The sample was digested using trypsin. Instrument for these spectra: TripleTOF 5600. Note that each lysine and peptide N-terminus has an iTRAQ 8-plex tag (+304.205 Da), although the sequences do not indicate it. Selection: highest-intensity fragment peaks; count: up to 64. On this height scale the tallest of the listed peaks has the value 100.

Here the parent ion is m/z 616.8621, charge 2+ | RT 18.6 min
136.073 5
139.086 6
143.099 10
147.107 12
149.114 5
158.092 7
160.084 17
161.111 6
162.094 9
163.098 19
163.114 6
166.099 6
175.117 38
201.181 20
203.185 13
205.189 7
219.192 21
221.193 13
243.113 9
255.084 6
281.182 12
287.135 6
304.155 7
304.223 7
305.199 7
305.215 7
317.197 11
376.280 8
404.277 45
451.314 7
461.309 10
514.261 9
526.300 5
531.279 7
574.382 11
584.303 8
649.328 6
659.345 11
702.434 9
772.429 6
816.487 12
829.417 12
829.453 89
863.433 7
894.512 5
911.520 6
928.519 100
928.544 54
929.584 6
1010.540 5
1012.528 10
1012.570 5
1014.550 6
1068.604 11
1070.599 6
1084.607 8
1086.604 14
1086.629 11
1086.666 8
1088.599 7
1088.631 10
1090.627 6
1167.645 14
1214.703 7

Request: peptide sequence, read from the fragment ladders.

Precursor m/z = 616.8621, charge = 2+, neutral mass = 1231.710 Da.

y fragments, read from the C-terminus, starting with one water and one proton (19.018):
y1 175.117: +156.099 = R
y(n) 531.279: +356.162 = a gap, left open
y(n) 659.345: +128.066 = Q
y(n) 772.429: +113.084 = L/I
y(n) 829.453: +57.024 = G
What remains between the final y ion and the whole peptide (MH+)? 403.26 = V with the terminal +304.21

b ions read from the N-terminal end; the starting point is a proton (1.007):
b1 404.277: +403.270 = V with the terminal +304.21
b2 461.309: +57.032 = G
b3 574.382: +113.073 = L/I
b4 702.434: +128.052 = Q
b5 816.487: +114.053 = N
b6 929.584: +113.097 = L/I
Step from the last b ion to MH+ less water: 285.12 = a gap, left open

Joining the ladders at b 929.584 and y 175.117: 129.02 = E

Peptide match VGIQNLER; calc. mass 1231.719 Da. These steps cannot tell L from I.

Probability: 99%
Fragment assignments: 175.12 is y_1, 531.28 is y_4, 659.35 is y_5, 772.43 is y_6, 829.45 is y_7, 404.28 is b_1, 461.31 is b_2, 574.38 is b_3, 702.43 is b_4, 816.49 is b_5, 929.58 is b_6, 158.09 is y_1-NH3, 287.14 is y_2-NH3, 514.26 is y_4-NH3, 376.28 is a_1